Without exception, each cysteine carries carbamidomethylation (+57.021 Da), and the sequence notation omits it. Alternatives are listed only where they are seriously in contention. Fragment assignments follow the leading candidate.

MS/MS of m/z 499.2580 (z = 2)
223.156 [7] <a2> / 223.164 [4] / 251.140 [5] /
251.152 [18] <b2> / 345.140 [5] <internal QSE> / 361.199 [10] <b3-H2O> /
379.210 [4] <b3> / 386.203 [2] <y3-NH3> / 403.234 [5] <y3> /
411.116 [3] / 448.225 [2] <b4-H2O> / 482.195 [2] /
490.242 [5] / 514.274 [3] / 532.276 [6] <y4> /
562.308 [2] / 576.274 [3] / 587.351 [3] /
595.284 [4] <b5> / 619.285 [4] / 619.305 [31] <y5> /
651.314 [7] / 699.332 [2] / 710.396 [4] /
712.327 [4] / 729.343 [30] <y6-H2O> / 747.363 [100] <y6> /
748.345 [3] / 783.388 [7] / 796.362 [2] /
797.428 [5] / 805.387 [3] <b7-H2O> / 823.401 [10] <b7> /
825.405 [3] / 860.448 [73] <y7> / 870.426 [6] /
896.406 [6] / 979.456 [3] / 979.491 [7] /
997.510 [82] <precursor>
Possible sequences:
- HIQSELDR: uncertain, 50%
- HLQSELDR: uncertain, 50%
Observed mass: 996.501 Da

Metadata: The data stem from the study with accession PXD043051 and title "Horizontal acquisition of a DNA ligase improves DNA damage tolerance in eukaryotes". Derived from Adineta vaga. The proteins had been digested by trypsin. Recorded on timsTOF Pro.